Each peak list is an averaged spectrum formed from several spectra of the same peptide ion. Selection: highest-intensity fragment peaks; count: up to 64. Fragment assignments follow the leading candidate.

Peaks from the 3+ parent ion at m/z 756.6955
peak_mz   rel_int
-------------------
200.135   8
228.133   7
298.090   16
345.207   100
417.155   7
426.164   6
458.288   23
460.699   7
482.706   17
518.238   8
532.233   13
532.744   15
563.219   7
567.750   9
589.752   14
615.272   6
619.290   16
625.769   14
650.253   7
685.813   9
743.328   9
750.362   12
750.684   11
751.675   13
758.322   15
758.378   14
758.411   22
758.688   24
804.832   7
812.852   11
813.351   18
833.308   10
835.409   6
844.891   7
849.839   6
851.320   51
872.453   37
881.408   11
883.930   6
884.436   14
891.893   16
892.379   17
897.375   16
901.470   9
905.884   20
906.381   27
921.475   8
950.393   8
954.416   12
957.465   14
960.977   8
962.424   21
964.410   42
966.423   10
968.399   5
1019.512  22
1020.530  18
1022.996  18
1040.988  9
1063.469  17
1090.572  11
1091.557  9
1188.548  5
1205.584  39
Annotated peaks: y3 345.207; y4 458.288; y6 758.411; y7 872.453; y8 1019.512; y9 1090.572; y10 1205.584; b4 563.219; b5 650.253; b7 851.320; b7 2+ 426.164; b8 964.410; b8 2+ 482.706; b9 1063.469; b9 2+ 532.233; b10 2+ 589.752; b14 2+ 812.852; b15 2+ 905.884; b16 2+ 962.424; y10-NH3 1188.548; b7-H2O 833.308; b7-H2O 2+ 417.155; b15-NH3 2+ 897.375; p-H2O 3+ 750.684; internal NI-CO 200.135; internal NI 228.133; b14 2+ 13C 813.351; b15 2+ 13C 906.381; y8 13C 1020.530; y9 13C 1091.557
Likeliest peptide: YDHFSSNIVDAFNNWIPTK (high, 99%)
PTMs: none | Elemental formula: C105H146N26O31 | Share of listed intensity explained: 62% | Residues the ladder does not order: Y1-F4, S6-N7, P17-K19

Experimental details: Source organism: Zea mays. Dissociation method: CID.